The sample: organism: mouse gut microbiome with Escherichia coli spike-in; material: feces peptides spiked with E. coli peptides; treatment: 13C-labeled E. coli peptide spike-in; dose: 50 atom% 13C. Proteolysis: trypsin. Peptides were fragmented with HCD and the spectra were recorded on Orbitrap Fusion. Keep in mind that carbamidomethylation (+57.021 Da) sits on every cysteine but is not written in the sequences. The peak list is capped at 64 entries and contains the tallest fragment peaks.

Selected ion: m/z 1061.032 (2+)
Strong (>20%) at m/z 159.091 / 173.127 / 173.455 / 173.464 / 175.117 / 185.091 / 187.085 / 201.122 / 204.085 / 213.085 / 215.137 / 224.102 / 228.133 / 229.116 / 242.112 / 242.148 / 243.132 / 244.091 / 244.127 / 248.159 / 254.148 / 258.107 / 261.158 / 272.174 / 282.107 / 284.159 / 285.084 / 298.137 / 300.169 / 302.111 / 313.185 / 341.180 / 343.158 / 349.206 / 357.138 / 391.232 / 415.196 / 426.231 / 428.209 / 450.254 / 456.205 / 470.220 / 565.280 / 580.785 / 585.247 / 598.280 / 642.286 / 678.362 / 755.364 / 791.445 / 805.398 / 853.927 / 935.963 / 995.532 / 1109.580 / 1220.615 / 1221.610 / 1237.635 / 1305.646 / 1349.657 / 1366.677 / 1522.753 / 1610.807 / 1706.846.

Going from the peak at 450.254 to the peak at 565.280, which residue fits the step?
Gap: 115.026 | Match: aspartate (D) | Residue mass: 115.027

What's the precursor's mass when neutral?
2120.049 Da, which is the difference m/z − 1.00728 multiplied by 2.

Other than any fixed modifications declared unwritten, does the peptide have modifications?
No, there is none to report.

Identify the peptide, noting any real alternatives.
IWDPSGVEQNGFILDTTTK
Reliability: 0.99
Other contenders: none close

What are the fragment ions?
678.36 y6, 1366.68 y12, 853.93 y16^2+, 272.17 a2, 565.28 y5, 450.25 y4, 302.11 int(WD), 415.20 b3, 995.53 y9, 300.17 b2, 341.18 int(PSGV), 159.09 W immonium, 185.09 int(PS), 1109.58 y10, 1706.85 y16, 248.16 y2, 201.12 int(VE-28), 349.21 y3, 791.45 y7, 229.12 int(VE), 213.09 int(DP), 1237.64 y11, 261.16 int(FI), 755.36 b7, 1221.61 y11-17 iso1, 242.11 int(PSG), 1522.75 y14, 357.14 int(DPSG), 258.11 int(EQ), 598.28 int(PSGVEQ), 244.13 int(SGV), 470.22 int(PSGVE), 1349.66 y12-17, 805.40 y15^2+, 1220.62 y11-17, 224.10 int(PSG-18)

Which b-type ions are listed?
b2, b3 and b7.